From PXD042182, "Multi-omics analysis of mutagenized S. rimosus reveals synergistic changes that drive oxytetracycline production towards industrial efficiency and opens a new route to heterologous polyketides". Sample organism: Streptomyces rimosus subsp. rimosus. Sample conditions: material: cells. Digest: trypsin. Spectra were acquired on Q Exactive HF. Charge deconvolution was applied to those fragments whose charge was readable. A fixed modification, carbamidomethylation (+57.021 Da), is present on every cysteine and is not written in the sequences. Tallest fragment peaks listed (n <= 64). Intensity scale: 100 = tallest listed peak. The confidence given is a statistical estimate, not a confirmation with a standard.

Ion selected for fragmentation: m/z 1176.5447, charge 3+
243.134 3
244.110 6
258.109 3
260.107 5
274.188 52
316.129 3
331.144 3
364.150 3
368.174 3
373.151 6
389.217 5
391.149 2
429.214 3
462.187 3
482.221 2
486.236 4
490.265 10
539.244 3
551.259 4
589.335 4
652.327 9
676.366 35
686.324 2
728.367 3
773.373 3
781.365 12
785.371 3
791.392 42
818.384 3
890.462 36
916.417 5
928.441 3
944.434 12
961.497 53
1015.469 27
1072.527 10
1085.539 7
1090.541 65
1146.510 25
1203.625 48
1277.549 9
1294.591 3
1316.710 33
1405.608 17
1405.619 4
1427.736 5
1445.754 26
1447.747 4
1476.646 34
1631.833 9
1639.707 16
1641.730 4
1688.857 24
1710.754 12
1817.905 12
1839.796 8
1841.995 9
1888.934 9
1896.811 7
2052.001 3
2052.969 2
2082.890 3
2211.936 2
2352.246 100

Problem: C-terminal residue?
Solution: R, arginine.

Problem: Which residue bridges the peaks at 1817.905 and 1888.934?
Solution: The spacing of 71.029 matches alanine (A), whose residue mass is 71.037.

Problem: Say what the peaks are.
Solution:
* 274.19 = y2
* 389.22 = y3
* 490.27 = y4
* 589.34 = y5
* 676.37 = y6
* 791.39 = y7
* 890.46 = y8
* 961.50 = y9
* 1090.54 = y10
* 1203.63 = y11
* 1316.71 = y12
* 1445.75 = y13
* 1631.83 = y14
* 1688.86 = y15
* 1817.91 = y16
* 1888.93 = y17
* 2052.00 = y18
* 368.17 = b3
* 482.22 = b4
* 539.24 = b5
* 652.33 = b6
* 781.37 = b7
* 944.43 = b8
* 1015.47 = b9
* 1146.51 = b10
* 1277.55 = b11
* 1405.61 = b12
* 1476.65 = b13
* 1639.71 = b14
* 1710.75 = b15
* 1839.80 = b16
* 1896.81 = b17
* 2082.89 = b18
* 2211.94 = b19
* 1072.53 = y10-H2O
* 1427.74 = y13-H2O
* 243.13 = internal-IE
* 244.11 = internal-GW
* 258.11 = internal-AEG
* 260.11 = internal-MQ
* 316.13 = internal-WE
* 331.14 = internal-MQA
* 364.15 = internal-EYA
* 373.15 = internal-EGW
* 391.15 = internal-MMQ
* 429.21 = internal-WEL
* 462.19 = internal-AMMQ
* 486.24 = internal-GWEL

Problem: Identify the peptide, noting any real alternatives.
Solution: MVHNGIEYAMMQAYAEGWELLEAVDSVTDVR (99%)

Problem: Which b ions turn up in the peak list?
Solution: b3, b4, b5, b6, b7, b8, b9, b10, b11, b12, b13, b14, b15, b16, b17, b18 and b19.

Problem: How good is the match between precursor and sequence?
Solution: The theoretical value, m/z 1176.5475, yields a relative error of -2.4 ppm.